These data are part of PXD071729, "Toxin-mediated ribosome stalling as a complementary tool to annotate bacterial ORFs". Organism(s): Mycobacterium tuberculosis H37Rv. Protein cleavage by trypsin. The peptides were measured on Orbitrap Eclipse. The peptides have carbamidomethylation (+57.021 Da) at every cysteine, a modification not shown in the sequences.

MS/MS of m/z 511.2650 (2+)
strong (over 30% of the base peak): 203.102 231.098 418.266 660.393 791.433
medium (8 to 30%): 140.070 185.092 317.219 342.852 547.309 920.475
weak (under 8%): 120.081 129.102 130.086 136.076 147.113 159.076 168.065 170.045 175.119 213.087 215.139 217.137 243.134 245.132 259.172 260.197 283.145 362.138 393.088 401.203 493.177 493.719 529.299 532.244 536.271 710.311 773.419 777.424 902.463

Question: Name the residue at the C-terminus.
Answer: It is lysine (K).

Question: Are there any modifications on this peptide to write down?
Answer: None.

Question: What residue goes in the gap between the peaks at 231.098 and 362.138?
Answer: A gap of 131.040 fits methionine (M), residue mass 131.040.

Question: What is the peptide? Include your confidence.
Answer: {"TEMLETGLK": "almost certain, 99%"}

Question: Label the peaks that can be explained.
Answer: {"147.11": "y1", "260.20": "y2", "317.22": "y3", "418.27": "y4", "547.31": "y5", "660.39": "y6", "791.43": "y7", "920.48": "y8", "231.10": "b2", "362.14": "b3", "129.10": "y1-H2O", "130.09": "y1-NH3", "529.30": "y5-H2O", "773.42": "y7-H2O", "902.46": "y8-H2O", "213.09": "b2-H2O", "203.10": "a2", "159.08": "int(TG)", "215.14": "int(LE-CO)", "217.14": "int(ML-CO)", "243.13": "int(LE)", "245.13": "int(ML)", "401.20": "int(LETG)"}

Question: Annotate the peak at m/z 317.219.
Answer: You are looking at y3 at m/z 317.219, which corresponds to the last 3 residues (GLK), charge 1+.

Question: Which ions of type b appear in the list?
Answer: b2 and b3.